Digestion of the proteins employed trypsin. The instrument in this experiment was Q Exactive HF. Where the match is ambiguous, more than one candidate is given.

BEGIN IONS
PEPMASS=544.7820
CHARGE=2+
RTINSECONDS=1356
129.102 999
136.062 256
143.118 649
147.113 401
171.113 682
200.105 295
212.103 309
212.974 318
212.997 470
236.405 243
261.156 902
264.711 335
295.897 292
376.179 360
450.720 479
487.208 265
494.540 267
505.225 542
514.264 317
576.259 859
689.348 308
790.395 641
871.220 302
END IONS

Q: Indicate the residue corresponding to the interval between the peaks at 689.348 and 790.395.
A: The difference is 101.047, which corresponds to threonine (T), residue mass 101.048.

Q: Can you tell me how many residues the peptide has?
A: Length: 10 residues.

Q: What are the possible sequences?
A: VAQTLAEDNK - near certain

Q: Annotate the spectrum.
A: 129.102 y1-H2O; 143.118 a2; 147.113 y1; 171.113 b2; 200.105 internal AQ; 261.156 y2; 376.179 y3; 450.720 y8-H2O(2+); 505.225 y4; 576.259 y5; 689.348 y6; 790.395 y7

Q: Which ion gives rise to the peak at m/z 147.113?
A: m/z 147.113, ion y1, the last residue (K), charge 1+.

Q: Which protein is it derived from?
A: Outer membrane lipoprotein omp16 (L292_1422, S7WVN9, Acinetobacter junii), residues 135 to 144.